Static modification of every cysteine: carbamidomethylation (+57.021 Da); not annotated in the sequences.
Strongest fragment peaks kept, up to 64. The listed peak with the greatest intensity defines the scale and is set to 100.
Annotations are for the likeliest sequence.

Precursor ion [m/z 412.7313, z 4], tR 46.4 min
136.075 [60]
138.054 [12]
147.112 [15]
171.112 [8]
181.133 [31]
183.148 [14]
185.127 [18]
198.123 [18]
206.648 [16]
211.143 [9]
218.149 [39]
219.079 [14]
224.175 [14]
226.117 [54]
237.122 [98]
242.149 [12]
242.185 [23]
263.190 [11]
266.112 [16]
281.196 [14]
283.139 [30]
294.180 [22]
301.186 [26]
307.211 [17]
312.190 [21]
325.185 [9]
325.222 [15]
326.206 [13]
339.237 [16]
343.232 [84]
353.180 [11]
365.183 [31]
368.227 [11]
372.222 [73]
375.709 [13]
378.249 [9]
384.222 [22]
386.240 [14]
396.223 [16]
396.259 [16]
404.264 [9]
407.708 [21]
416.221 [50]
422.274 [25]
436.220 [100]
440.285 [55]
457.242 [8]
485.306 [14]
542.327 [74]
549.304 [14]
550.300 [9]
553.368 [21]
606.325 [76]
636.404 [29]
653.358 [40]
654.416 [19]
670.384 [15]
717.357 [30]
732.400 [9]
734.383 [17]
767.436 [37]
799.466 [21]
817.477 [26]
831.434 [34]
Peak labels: {"y_1+": 147.112, "y_2+": 218.149, "y_3+": 365.183, "y_4+": 436.220, "y_5+": 549.304, "y_6+": 606.325, "y_7+": 734.383, "y_8+": 831.434, "y_8++": 416.221, "b_2+": 242.185, "b_3+": 343.232, "b_4+": 440.285, "b_5+": 553.368, "b_6+": 654.416, "b_7+": 817.477, "y_3-CH4SO+": 301.186, "y_4-CH4SO+": 372.222, "y_5-CH4SO+": 485.306, "y_6-CH4SO+": 542.327, "y_7-CH4SO+": 670.384, "y_7-NH3+": 717.357, "y_8-CH4SO+": 767.436, "y_8-CH4SO++": 384.222, "y_8-NH3++": 407.708, "b_2-H2O+": 224.175, "b_3-H2O+": 325.222, "b_3-NH3+": 326.206, "b_4-H2O+": 422.274, "b_6-H2O+": 636.404, "b_7-H2O+": 799.466, "int GL": 171.112, "int PI-CO": 183.148, "int LA": 185.127, "int PQ-CO": 198.123, "int PI": 211.143, "int AM(+15.99)": 219.079, "int PQ": 226.117, "int GLA": 242.149, "int PQG": 283.139, "int LTP-H2O": 294.180, "int LTP": 312.190, "int PQGL": 396.223, "imm(Y)": 136.075}
Sequence: KLTPITYPQGLAM(+15.99)AK (prob. 99%)
Precursor error: -6.3 ppm; Explained intensity: 77%; Stretches of unproven order: K1-L2

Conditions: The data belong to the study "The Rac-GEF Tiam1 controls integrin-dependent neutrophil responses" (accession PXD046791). Organism of origin: Mus musculus. Sample details: material: neutrophils; treatment: fMLP; bait GST-Rac1-G15A; extract: GST-Rac1-G15A pull-down, high-pH reversed-phase fractions. Cleaved with trypsin. MS/MS on Orbitrap Fusion Lumos, fragmentation by HCD.